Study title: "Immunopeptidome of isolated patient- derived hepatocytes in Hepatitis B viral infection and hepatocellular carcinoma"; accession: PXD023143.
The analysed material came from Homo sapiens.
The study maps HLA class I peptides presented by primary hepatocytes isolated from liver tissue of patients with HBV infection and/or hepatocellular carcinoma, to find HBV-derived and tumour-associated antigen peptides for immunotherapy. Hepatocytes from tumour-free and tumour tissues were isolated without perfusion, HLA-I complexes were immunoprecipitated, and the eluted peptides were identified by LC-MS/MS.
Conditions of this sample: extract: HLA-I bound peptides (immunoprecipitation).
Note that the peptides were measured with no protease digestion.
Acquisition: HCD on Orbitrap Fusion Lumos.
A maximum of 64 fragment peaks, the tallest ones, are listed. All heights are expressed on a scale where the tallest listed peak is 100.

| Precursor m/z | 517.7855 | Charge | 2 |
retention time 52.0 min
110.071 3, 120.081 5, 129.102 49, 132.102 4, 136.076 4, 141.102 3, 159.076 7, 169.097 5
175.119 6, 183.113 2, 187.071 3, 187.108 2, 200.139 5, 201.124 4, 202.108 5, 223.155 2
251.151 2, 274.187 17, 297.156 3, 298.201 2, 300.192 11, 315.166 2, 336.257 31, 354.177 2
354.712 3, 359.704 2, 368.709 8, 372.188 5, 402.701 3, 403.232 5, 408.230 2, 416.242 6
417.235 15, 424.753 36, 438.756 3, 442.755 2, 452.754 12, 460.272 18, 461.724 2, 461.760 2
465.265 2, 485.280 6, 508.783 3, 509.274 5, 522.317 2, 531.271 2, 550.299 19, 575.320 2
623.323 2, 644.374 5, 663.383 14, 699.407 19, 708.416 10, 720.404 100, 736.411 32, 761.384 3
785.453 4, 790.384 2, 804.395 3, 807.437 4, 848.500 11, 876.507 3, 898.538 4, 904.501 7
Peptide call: DAKGLFEVR (prob. 99%)
Elemental formula: C46H75N13O14
Calculated monoisotopic mass: 1033.5556 Da
Taxon: Homo sapiens
Order taken from the database: none
Fragment assignments:
* 120.081 = Imm-F
* 159.076 = a_2
* 175.119 = y_1
* 187.071 = b_2
* 200.139 = int(AK)
* 274.187 = y_2
* 297.156 = b_3-H2O
* 315.166 = b_3
* 354.177 = b_4-H2O
* 372.188 = b_4
* 403.232 = y_3
* 416.242 = y_7-NH3^2+
* 424.753 = y_7^2+
* 460.272 = y_8^2+
* 508.783 = p-H2O^2+
* 509.274 = p-NH3^2+
* 550.299 = y_4
* 663.383 = y_5
* 720.404 = y_6
* 761.384 = b_7
* 848.500 = y_7
Likely co-fragmented peptide: HIRESLPAL (2+, m/z 518.30): y_1 132.102, b_2 251.151, y_3 300.192, b_5 623.323, b_6 736.411, y_7 785.453, y_8 898.538, b_8 904.501